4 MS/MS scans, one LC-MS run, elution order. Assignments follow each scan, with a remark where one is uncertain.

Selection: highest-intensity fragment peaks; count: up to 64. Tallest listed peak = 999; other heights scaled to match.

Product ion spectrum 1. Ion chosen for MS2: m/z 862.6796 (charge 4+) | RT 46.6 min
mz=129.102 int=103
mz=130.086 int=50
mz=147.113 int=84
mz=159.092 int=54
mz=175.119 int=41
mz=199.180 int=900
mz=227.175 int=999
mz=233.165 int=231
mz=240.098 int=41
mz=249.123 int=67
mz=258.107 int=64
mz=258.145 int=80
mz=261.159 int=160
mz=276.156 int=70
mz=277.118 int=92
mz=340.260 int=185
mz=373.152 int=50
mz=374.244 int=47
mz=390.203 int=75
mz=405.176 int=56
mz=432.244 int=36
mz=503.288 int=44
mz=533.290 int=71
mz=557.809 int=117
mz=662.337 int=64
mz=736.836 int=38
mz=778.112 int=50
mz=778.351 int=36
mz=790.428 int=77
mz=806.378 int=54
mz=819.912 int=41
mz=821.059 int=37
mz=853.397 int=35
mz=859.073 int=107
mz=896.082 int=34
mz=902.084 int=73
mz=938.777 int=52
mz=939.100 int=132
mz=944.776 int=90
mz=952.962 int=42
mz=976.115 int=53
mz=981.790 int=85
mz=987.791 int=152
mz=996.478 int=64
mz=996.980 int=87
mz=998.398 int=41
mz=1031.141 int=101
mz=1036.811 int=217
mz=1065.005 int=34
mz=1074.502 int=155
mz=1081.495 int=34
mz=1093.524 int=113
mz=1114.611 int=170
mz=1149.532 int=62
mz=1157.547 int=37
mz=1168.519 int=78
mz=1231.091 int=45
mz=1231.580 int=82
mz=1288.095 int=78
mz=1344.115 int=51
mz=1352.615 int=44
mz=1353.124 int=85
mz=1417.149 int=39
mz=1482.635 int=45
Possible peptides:
* IIIFEQENFQGHSHELN(-nh3)GPC(cam)PNLKETGVEK - 0.70
* other - 0.30
Fragment annotation:
mz=129.102 int=103 "y1-H2O"
mz=130.086 int=50 "y1-NH3"
mz=147.113 int=84 "y1"
mz=159.092 int=54 "unknown"
mz=175.119 int=41 "unknown"
mz=199.180 int=900 "a2"
mz=227.175 int=999 "b2"
mz=233.165 int=231 "int. IF-CO"
mz=240.098 int=41 "int. EQ-H2O"
mz=249.123 int=67 "int. FE-CO"
mz=258.107 int=64 "int. EQ"
mz=258.145 int=80 "y2-H2O"
mz=261.159 int=160 "int. IF"
mz=276.156 int=70 "y2"
mz=277.118 int=92 "int. FE"
mz=340.260 int=185 "b3"
mz=373.152 int=50 "unknown"
mz=374.244 int=47 "int. IIF"
mz=390.203 int=75 "int. IFE"
mz=405.176 int=56 "int. FEQ"
mz=432.244 int=36 "y4"
mz=503.288 int=44 "int. IIFE"
mz=533.290 int=71 "y5"
mz=557.809 int=117 "y10(2+)"
mz=662.337 int=64 "y6"
mz=736.836 int=38 "unknown"
mz=778.112 int=50 "unknown"
mz=778.351 int=36 "unknown"
mz=790.428 int=77 "y7"
mz=806.378 int=54 "unknown"
mz=819.912 int=41 "y15(2+)"
mz=821.059 int=37 "y22(3+)"
mz=853.397 int=35 "unknown"
mz=859.073 int=107 "y23(3+)"
mz=896.082 int=34 "unknown"
mz=902.084 int=73 "y24(3+)"
mz=938.777 int=52 "unknown"
mz=939.100 int=132 "unknown"
mz=944.776 int=90 "y25(3+)"
mz=952.962 int=42 "y17(2+)"
mz=976.115 int=53 "unknown"
mz=981.790 int=85 "unknown"
mz=987.791 int=152 "y26(3+)"
mz=996.478 int=64 "y18(2+)"
mz=996.980 int=87 "y18(2+) iso1"
mz=998.398 int=41 "unknown"
mz=1031.141 int=101 "unknown"
mz=1036.811 int=217 "y27(3+)"
mz=1065.005 int=34 "y19(2+)"
mz=1074.502 int=155 "y28(3+)"
mz=1081.495 int=34 "unknown"
mz=1093.524 int=113 "y20(2+)"
mz=1114.611 int=170 "y10"
mz=1149.532 int=62 "unknown"
mz=1157.547 int=37 "y21(2+)"
mz=1168.519 int=78 "unknown"
mz=1231.091 int=45 "y22(2+)"
mz=1231.580 int=82 "unknown"
mz=1288.095 int=78 "y23(2+)"
mz=1344.115 int=51 "y24-NH3(2+)"
mz=1352.615 int=44 "y24(2+)"
mz=1353.124 int=85 "y24(2+) iso1"
mz=1417.149 int=39 "unknown"
mz=1482.635 int=45 "unknown"

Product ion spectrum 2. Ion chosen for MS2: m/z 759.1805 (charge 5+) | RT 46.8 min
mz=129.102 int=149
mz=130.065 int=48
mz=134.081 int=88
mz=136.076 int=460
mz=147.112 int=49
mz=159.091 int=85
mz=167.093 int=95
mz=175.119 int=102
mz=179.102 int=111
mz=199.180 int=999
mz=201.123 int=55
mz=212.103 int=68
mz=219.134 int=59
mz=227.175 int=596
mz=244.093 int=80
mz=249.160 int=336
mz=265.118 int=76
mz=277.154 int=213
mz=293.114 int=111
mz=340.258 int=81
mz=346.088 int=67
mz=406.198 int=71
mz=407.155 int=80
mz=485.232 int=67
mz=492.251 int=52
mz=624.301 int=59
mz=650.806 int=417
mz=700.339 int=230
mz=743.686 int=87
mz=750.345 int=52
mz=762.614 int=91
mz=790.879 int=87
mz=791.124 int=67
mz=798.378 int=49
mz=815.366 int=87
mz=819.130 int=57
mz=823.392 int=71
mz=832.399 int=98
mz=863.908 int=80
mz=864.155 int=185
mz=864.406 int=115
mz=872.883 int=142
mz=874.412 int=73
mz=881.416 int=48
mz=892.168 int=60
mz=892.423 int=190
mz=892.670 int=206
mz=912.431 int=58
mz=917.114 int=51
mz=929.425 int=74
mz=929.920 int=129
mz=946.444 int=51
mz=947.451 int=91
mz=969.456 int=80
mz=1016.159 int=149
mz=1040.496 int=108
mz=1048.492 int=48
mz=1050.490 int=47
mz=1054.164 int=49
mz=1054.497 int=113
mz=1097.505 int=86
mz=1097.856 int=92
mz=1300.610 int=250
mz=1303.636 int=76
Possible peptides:
* IILYENPNFTGKK(carb)MEIIDDDVPSFHAHGYQEK - 0.20
* IILYENPNFTGK(carb)KMEIIDDDVPSFHAHGYQEK - 0.20
* other - 0.60
Positional isomers that this scan does not fully resolve.
Fragment annotation under the best match:
mz=129.102 int=149 "y1-H2O"
mz=130.065 int=48 "unknown"
mz=134.081 int=88 "unknown"
mz=136.076 int=460 "imm. Y"
mz=147.112 int=49 "y1"
mz=159.091 int=85 "unknown"
mz=167.093 int=95 "unknown"
mz=175.119 int=102 "unknown"
mz=179.102 int=111 "unknown"
mz=199.180 int=999 "a2"
mz=201.123 int=55 "unknown"
mz=212.103 int=68 "int. NP"
mz=219.134 int=59 "unknown"
mz=227.175 int=596 "b2"
mz=244.093 int=80 "int. EN"
mz=249.160 int=336 "int. LY-CO"
mz=265.118 int=76 "int. YE-CO"
mz=277.154 int=213 "int. LY"
mz=293.114 int=111 "int. YE"
mz=340.258 int=81 "b3"
mz=346.088 int=67 "int. DDD"
mz=406.198 int=71 "int. LYE"
mz=407.155 int=80 "int. YEN"
mz=485.232 int=67 "y8(2+)"
mz=492.251 int=52 "unknown"
mz=624.301 int=59 "y5"
mz=650.806 int=417 "y11(2+)"
mz=700.339 int=230 "y12(2+)"
mz=743.686 int=87 "unknown"
mz=750.345 int=52 "unknown"
mz=762.614 int=91 "unknown"
mz=790.879 int=87 "unknown"
mz=791.124 int=67 "unknown"
mz=798.378 int=49 "unknown"
mz=815.366 int=87 "y14(2+)"
mz=819.130 int=57 "unknown"
mz=823.392 int=71 "unknown"
mz=832.399 int=98 "y7"
mz=863.908 int=80 "unknown"
mz=864.155 int=185 "unknown"
mz=864.406 int=115 "unknown"
mz=872.883 int=142 "y15(2+)"
mz=874.412 int=73 "unknown"
mz=881.416 int=48 "unknown"
mz=892.168 int=60 "unknown"
mz=892.423 int=190 "unknown"
mz=892.670 int=206 "unknown"
mz=912.431 int=58 "unknown"
mz=917.114 int=51 "unknown"
mz=929.425 int=74 "y16(2+)"
mz=929.920 int=129 "y16(2+) iso1"
mz=946.444 int=51 "unknown"
mz=947.451 int=91 "unknown"
mz=969.456 int=80 "y8"
mz=1016.159 int=149 "y26(3+)"
mz=1040.496 int=108 "unknown"
mz=1048.492 int=48 "unknown"
mz=1050.490 int=47 "y18(2+)"
mz=1054.164 int=49 "y27(3+)"
mz=1054.497 int=113 "y27(3+) iso1"
mz=1097.505 int=86 "unknown"
mz=1097.856 int=92 "unknown"
mz=1300.610 int=250 "y11"
mz=1303.636 int=76 "unknown"

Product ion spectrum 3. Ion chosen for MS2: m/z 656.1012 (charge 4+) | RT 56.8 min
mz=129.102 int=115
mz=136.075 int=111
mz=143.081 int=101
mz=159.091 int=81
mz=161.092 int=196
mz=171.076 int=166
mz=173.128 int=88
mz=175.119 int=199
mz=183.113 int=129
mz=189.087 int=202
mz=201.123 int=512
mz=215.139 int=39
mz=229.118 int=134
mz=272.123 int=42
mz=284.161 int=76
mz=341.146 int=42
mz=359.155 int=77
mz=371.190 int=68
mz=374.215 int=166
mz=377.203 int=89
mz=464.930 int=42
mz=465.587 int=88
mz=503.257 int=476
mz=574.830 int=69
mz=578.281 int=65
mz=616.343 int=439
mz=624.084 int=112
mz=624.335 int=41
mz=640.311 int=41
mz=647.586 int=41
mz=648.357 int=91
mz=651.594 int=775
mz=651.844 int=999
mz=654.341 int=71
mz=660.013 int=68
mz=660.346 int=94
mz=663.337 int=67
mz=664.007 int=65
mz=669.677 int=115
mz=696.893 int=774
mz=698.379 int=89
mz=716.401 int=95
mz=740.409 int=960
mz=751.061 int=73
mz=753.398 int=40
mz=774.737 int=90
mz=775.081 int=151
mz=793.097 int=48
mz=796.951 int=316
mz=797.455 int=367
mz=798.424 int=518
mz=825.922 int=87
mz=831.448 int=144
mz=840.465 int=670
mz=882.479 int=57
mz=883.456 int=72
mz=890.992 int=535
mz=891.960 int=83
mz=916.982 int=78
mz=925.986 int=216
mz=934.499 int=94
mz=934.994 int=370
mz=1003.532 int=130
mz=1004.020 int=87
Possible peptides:
* EVAALRSQLEEGREVLSHLQ(deam)AQR isolated at M+1 - 0.65
* EVAALRSQ(deam)LEEGREVLSHLQ(deam)AQR - 0.20
* other - 0.15
Deamidation and a 13C precursor both add about 1 Da.
Fragment annotation under the best match:
mz=129.102 int=115 "unknown"
mz=136.075 int=111 "unknown"
mz=143.081 int=101 "unknown"
mz=159.091 int=81 "unknown"
mz=161.092 int=196 "unknown"
mz=171.076 int=166 "unknown"
mz=173.128 int=88 "unknown"
mz=175.119 int=199 "y1"
mz=183.113 int=129 "unknown"
mz=189.087 int=202 "unknown"
mz=201.123 int=512 "a2"
mz=215.139 int=39 "unknown"
mz=229.118 int=134 "b2"
mz=272.123 int=42 "unknown"
mz=284.161 int=76 "unknown"
mz=341.146 int=42 "unknown"
mz=359.155 int=77 "unknown"
mz=371.190 int=68 "b4"
mz=374.215 int=166 "y3"
mz=377.203 int=89 "y6(2+)"
mz=464.930 int=42 "unknown"
mz=465.587 int=88 "y12(3+)"
mz=503.257 int=476 "y4"
mz=574.830 int=69 "unknown"
mz=578.281 int=65 "unknown"
mz=616.343 int=439 "y5"
mz=624.084 int=112 "unknown"
mz=624.335 int=41 "unknown"
mz=640.311 int=41 "unknown"
mz=647.586 int=41 "unknown"
mz=648.357 int=91 "unknown"
mz=651.594 int=775 "precursor-NH3(4+)"
mz=651.844 int=999 "precursor-NH3(4+) iso1"
mz=654.341 int=71 "unknown"
mz=660.013 int=68 "unknown"
mz=660.346 int=94 "unknown"
mz=663.337 int=67 "unknown"
mz=664.007 int=65 "unknown"
mz=669.677 int=115 "unknown"
mz=696.893 int=774 "unknown"
mz=698.379 int=89 "unknown"
mz=716.401 int=95 "unknown"
mz=740.409 int=960 "unknown"
mz=751.061 int=73 "unknown"
mz=753.398 int=40 "y6"
mz=774.737 int=90 "unknown"
mz=775.081 int=151 "unknown"
mz=793.097 int=48 "unknown"
mz=796.951 int=316 "unknown"
mz=797.455 int=367 "unknown"
mz=798.424 int=518 "unknown"
mz=825.922 int=87 "b15-NH3(2+)"
mz=831.448 int=144 "unknown"
mz=840.465 int=670 "unknown"
mz=882.479 int=57 "b16-NH3(2+)"
mz=883.456 int=72 "y15(2+)"
mz=890.992 int=535 "b16(2+)"
mz=891.960 int=83 "unknown"
mz=916.982 int=78 "unknown"
mz=925.986 int=216 "b17-NH3(2+)"
mz=934.499 int=94 "b17(2+)"
mz=934.994 int=370 "b17(2+) iso1"
mz=1003.532 int=130 "unknown"
mz=1004.020 int=87 "unknown"

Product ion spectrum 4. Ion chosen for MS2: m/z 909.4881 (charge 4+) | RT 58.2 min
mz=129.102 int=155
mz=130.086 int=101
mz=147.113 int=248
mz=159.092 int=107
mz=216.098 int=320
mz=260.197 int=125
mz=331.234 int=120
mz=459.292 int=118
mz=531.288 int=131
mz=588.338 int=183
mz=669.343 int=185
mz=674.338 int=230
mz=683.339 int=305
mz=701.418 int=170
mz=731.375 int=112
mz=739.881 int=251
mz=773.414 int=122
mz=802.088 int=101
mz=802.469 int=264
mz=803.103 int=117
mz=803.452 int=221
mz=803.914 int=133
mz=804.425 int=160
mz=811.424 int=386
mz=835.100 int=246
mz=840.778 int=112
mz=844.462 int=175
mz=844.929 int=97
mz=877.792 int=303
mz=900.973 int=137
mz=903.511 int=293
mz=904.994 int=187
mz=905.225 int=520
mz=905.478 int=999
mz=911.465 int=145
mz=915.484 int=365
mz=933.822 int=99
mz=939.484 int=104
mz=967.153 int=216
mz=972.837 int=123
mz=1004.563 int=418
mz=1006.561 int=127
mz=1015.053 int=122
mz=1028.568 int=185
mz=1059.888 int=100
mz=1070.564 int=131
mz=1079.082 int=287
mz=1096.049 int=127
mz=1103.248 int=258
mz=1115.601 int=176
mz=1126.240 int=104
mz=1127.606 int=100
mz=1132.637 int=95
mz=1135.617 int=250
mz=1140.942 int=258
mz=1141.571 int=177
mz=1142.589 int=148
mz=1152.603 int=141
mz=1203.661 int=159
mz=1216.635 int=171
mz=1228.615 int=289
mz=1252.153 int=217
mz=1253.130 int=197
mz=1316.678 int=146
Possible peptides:
* SQLEEGREVLSHLQAQ(deam)RVELQAQTTTLEQAIK - 0.90
Fragment annotation:
mz=129.102 int=155 "y1-H2O"
mz=130.086 int=101 "y1-NH3"
mz=147.113 int=248 "y1"
mz=159.092 int=107 "unknown"
mz=216.098 int=320 "b2"
mz=260.197 int=125 "y2"
mz=331.234 int=120 "y3"
mz=459.292 int=118 "y4"
mz=531.288 int=131 "unknown"
mz=588.338 int=183 "y5"
mz=669.343 int=185 "unknown"
mz=674.338 int=230 "b12-H2O(2+)"
mz=683.339 int=305 "b12(2+)"
mz=701.418 int=170 "y6"
mz=731.375 int=112 "b13-NH3(2+)"
mz=739.881 int=251 "b13(2+)"
mz=773.414 int=122 "unknown"
mz=802.088 int=101 "unknown"
mz=802.469 int=264 "y7"
mz=803.103 int=117 "y21(3+)"
mz=803.452 int=221 "unknown"
mz=803.914 int=133 "b14(2+)"
mz=804.425 int=160 "unknown"
mz=811.424 int=386 "b21(3+)"
mz=835.100 int=246 "b22(3+)"
mz=840.778 int=112 "unknown"
mz=844.462 int=175 "unknown"
mz=844.929 int=97 "unknown"
mz=877.792 int=303 "b23(3+)"
mz=900.973 int=137 "unknown"
mz=903.511 int=293 "y8"
mz=904.994 int=187 "precursor-H2O(4+)"
mz=905.225 int=520 "precursor-NH3(4+)"
mz=905.478 int=999 "precursor-NH3(4+) iso1"
mz=911.465 int=145 "b24(3+)"
mz=915.484 int=365 "unknown"
mz=933.822 int=99 "unknown"
mz=939.484 int=104 "unknown"
mz=967.153 int=216 "unknown"
mz=972.837 int=123 "unknown"
mz=1004.563 int=418 "y9"
mz=1006.561 int=127 "unknown"
mz=1015.053 int=122 "y18(2+)"
mz=1028.568 int=185 "unknown"
mz=1059.888 int=100 "y28(3+)"
mz=1070.564 int=131 "y19-NH3(2+)"
mz=1079.082 int=287 "y19(2+)"
mz=1096.049 int=127 "b19(2+)"
mz=1103.248 int=258 "unknown"
mz=1115.601 int=176 "y10-NH3"
mz=1126.240 int=104 "unknown"
mz=1127.606 int=100 "unknown"
mz=1132.637 int=95 "y10"
mz=1135.617 int=250 "y20(2+)"
mz=1140.942 int=258 "unknown"
mz=1141.571 int=177 "b10"
mz=1142.589 int=148 "unknown"
mz=1152.603 int=141 "b20(2+)"
mz=1203.661 int=159 "y11"
mz=1216.635 int=171 "b21(2+)"
mz=1228.615 int=289 "b11"
mz=1252.153 int=217 "b22(2+)"
mz=1253.130 int=197 "unknown"
mz=1316.678 int=146 "unknown"

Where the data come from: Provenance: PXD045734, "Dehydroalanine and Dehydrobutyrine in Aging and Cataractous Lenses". Species sampled: Homo sapiens. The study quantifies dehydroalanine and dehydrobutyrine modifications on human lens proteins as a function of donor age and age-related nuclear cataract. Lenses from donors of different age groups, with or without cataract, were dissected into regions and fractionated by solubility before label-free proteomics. Lens regions homogenized and split into water-soluble, urea-soluble and urea-insoluble fractions; reduced, alkylated, trypsin-digested, STAGE-tip cleaned; nanoLC C18 90-min gradient, Q Exactive Plus, data-dependent HCD MS/MS. Conditions of this sample: material: lens fiber cells; extract: urea-insoluble fraction; lens region: cortex. Protease for the digest: trypsin. Dissociation method: HCD.